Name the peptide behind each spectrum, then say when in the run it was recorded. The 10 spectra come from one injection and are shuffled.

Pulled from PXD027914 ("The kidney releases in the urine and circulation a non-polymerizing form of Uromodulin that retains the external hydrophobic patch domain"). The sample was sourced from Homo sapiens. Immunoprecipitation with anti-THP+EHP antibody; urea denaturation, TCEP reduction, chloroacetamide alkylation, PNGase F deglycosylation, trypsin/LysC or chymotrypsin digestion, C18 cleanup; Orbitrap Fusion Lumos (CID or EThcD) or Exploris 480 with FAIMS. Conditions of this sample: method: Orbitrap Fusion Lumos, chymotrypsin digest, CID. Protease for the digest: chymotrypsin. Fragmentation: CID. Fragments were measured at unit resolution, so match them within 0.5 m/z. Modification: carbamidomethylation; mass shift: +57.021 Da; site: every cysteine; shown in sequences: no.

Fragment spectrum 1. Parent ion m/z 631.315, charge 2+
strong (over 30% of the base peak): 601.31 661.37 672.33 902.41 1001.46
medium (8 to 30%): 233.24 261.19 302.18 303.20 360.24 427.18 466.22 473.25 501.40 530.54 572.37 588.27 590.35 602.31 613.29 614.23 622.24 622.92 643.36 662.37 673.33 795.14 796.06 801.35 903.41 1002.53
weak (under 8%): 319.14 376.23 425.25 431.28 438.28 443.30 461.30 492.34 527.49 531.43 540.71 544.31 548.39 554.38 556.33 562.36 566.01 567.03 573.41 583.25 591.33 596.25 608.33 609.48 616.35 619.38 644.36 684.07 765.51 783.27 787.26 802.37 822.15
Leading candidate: FIVTEAPQHGY 0.99
Fragment assignments:
601.31  y5
1001.46  y9
902.41  y8
672.33  y6
661.37  b6
622.24  prec-H2O²⁺
643.36  b6-H2O
261.19  b2
590.35  b5
602.31  y5 13C
233.24  a2
801.35  y7
1002.53  y9 13C
903.41  y8 13C
572.37  b5-H2O
501.40  y9²⁺
662.37  b6 13C
673.33  y6 13C
360.24  b3
461.30  b4
802.37  y7 13C
443.30  b4-H2O
644.36  b6-H2O 13C
562.36  a5
573.41  b5-H2O 13C
591.33  b5 13C
783.27  y7-H2O
583.25  y5-H2O
376.23  y3
tR = 48.2 min

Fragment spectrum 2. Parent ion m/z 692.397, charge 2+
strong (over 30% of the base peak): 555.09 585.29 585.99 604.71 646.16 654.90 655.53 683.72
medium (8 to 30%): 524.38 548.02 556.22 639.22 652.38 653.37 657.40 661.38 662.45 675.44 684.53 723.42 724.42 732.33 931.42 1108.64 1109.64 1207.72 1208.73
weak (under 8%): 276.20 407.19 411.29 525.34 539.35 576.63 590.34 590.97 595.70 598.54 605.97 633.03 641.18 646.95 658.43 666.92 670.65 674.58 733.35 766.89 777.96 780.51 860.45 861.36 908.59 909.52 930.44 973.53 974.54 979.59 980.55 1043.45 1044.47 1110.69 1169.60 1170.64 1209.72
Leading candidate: ITPVLQAGKAEVTG 0.99
Fragment assignments:
604.71  b12²⁺
585.29  y12²⁺
654.90  b13²⁺
683.72  prec-H2O²⁺
555.09  b11²⁺
1207.72  b12
1108.64  b11
652.38  b6
661.38  y7
723.42  b7
732.33  y8
524.38  b5
653.37  b6 13C
724.42  b7 13C
662.45  y7 13C
860.45  y9
411.29  b4
908.59  b9
1169.60  y12
973.53  y10
780.51  b8
979.59  b10
276.20  y3
tR = 47.4 min

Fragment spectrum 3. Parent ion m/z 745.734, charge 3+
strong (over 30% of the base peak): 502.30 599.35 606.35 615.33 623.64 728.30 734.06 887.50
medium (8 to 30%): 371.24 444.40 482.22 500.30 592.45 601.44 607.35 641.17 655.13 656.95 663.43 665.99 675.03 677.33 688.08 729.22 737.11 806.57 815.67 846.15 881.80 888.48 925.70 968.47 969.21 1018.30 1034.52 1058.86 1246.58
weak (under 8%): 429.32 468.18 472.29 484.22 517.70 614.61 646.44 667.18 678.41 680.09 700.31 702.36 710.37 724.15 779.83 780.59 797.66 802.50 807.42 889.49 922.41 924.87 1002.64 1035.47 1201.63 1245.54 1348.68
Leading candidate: VTVSSASTKGPSVFPLAPSSKST 0.99
Fragment assignments:
887.50  y9
606.35  y6
1018.30  y21²⁺
815.67  b17²⁺
675.03  b14²⁺
665.99  b14-H2O²⁺
677.33  y7
888.48  y9 13C
444.40  y9²⁺
806.57  b17-H2O²⁺
881.80  y18²⁺
846.15  y17²⁺
968.47  y20²⁺
1058.86  b22²⁺
592.45  b13-H2O²⁺
607.35  y6 13C
1034.52  y10
601.44  b13²⁺
688.08  y14²⁺
1035.47  y10 13C
678.41  y7 13C
517.70  y10²⁺
924.87  y19²⁺
1348.68  b14
1201.63  b13
802.50  y16²⁺
779.83  b16²⁺
tR = 58.8 min

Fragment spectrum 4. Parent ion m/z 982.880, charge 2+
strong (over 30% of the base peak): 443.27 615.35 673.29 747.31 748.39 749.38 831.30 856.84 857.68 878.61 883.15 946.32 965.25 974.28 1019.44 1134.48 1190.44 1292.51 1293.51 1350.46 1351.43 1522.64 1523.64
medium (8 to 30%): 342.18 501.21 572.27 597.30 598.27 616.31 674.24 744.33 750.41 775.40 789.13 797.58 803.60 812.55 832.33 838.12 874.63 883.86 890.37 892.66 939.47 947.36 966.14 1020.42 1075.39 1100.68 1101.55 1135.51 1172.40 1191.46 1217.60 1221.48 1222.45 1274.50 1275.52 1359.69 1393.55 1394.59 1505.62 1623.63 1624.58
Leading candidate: ATQSNICDEDSATETCY 0.99
Fragment assignments:
1350.46  y11
1292.51  b12
974.28  prec-H2O²⁺
673.29  y5
1522.64  b14
1351.43  y11 13C
946.32  y8
615.35  b6
1523.64  b14 13C
443.27  y3
1293.51  b12 13C
831.30  y7
1134.48  b10
1019.44  b9
1190.44  y10
1393.55  b13
947.36  y8 13C
1191.46  y10 13C
1135.51  b10 13C
890.37  b8
744.33  y6
775.40  b7
1394.59  b13 13C
1624.58  b15 13C
598.27  b6-NH3
1075.39  y9
1274.50  b12-H2O
674.24  y5 13C
342.18  y2
572.27  y4
1020.42  b9 13C
1221.48  b11
1623.63  b15
832.33  y7 13C
1505.62  b14-NH3
597.30  b6-H2O
1172.40  y10-H2O
1222.45  b11 13C
616.31  b6 13C
tR = 46.7 min

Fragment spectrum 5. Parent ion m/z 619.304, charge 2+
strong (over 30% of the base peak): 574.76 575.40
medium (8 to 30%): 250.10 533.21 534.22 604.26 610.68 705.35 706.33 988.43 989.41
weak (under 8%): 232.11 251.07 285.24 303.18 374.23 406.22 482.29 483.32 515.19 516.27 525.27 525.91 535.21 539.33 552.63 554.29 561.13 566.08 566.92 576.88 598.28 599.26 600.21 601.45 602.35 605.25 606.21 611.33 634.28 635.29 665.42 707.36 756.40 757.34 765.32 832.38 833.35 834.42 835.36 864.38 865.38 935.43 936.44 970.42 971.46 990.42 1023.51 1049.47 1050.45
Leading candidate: HCALGPEVANVA 0.99
Fragment assignments:
574.76  b11²⁺
864.38  b8
935.43  b9
482.29  b4
1049.47  b10
374.23  y4
756.40  y8
936.44  b9 13C
757.34  y8 13C
483.32  b4 13C
tR = 42.5 min

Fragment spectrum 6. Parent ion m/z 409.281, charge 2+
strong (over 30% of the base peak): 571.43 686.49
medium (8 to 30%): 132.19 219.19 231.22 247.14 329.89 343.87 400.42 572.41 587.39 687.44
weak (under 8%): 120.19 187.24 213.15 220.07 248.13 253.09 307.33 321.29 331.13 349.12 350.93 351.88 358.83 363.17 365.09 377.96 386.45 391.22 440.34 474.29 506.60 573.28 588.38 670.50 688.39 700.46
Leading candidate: FVKVIVL 0.98
Fragment assignments:
686.49  b6
571.43  y5
687.44  b6 13C
587.39  b5
343.87  b6²⁺
132.19  y1
400.42  prec-H2O²⁺
219.19  a2
247.14  b2
231.22  y2
572.41  y5 13C
588.38  b5 13C
474.29  b4
tR = 74.3 min

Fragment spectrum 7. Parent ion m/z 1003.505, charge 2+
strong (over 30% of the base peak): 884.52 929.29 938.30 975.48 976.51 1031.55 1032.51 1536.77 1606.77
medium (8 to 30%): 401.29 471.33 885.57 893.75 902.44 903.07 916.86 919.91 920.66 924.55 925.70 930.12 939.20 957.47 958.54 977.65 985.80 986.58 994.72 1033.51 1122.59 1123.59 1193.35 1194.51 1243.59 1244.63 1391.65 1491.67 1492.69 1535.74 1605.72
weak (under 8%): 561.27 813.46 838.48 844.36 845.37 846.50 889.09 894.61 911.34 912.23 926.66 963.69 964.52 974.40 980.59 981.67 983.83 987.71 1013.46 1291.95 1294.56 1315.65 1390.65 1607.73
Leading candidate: GKVWPGSTAFPDFTNPTAL 0.99
Fragment assignments:
938.30  b18²⁺
975.48  y9
1031.55  b10
976.51  y9 13C
1032.51  b10 13C
884.52  b9
1535.74  y15
1605.72  b15
1122.59  y10
1123.59  y10 13C
471.33  b4
401.29  y4
885.57  b9 13C
1243.59  b12
902.44  b17²⁺
957.47  y9-H2O
1244.63  b12 13C
1491.67  b14
994.72  prec-H2O²⁺
1013.46  b10-H2O
813.46  b8
1390.65  b13
1294.56  y12
tR = 129.7 min

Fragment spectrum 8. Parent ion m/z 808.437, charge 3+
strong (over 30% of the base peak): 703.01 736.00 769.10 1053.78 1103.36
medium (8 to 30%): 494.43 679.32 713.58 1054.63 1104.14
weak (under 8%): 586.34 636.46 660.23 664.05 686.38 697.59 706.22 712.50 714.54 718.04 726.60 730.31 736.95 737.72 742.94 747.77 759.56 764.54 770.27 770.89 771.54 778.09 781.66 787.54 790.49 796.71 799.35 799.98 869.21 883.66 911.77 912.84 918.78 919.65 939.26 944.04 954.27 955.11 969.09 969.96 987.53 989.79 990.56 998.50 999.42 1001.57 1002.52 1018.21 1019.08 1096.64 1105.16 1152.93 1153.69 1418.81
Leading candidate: RPRDVTFDPELVDPVVAAGAVVT 0.99
Fragment assignments:
736.00  b21³⁺
769.10  b22³⁺
1103.36  b21²⁺
703.01  b20³⁺
1053.78  b20²⁺
679.32  b19³⁺
494.43  b8²⁺
713.58  b12²⁺
954.27  b17²⁺
918.78  b16²⁺
770.89  b13²⁺
989.79  b18²⁺
1018.21  b19²⁺
1152.93  b22²⁺
664.05  b11²⁺
869.21  b15²⁺
tR = 123.3 min

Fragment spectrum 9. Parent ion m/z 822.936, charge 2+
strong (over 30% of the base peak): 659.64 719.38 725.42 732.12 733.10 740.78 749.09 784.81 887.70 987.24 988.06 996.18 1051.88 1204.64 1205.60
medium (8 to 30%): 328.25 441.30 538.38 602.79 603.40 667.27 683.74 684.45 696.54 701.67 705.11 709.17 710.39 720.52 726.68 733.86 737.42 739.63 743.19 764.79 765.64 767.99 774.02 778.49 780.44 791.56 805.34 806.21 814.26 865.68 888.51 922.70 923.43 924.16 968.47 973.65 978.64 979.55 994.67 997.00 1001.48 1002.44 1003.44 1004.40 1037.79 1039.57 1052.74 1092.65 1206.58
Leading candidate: VEVLPKAGALNSNDAF 0.99
Fragment assignments:
719.38  b7-H2O
1204.64  y12
1205.60  y12 13C
740.78  b15²⁺
659.64  y13²⁺
814.26  prec-H2O²⁺
328.25  b3
979.55  y10
709.17  y14²⁺
978.64  b10
441.30  b4
667.27  y6
865.68  b9
737.42  b7
1092.65  b11
780.44  y7
538.38  b5
tR = 80.8 min

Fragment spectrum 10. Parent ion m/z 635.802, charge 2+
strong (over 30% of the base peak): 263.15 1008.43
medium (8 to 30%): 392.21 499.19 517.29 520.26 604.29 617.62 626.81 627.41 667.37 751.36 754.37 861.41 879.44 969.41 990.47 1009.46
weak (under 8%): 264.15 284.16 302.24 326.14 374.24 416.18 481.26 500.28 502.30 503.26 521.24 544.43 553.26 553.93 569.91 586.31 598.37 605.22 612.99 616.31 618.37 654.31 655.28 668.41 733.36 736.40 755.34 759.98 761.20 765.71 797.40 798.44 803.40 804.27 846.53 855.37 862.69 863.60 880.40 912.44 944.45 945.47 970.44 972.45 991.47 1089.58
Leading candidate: TTVGGTSFQEPF 0.99
Fragment assignments:
1008.43  b10
263.15  y2
626.81  prec-H2O²⁺
1009.46  b10 13C
754.37  y6
879.44  b9
990.47  b10-H2O
969.41  y9
392.21  y3
517.29  b6
667.37  y5
861.41  b9-H2O
520.26  y4
751.36  b8
604.29  b7
499.19  b6-H2O
880.40  b9 13C
855.37  y7
733.36  b8-H2O
755.34  y6 13C
586.31  b7-H2O
374.24  y3-H2O
284.16  b3-H2O
970.44  y9 13C
668.41  y5 13C
912.44  y8
605.22  b7 13C
503.26  y4-NH3
521.24  y4 13C
416.18  b5
tR = 88.8 min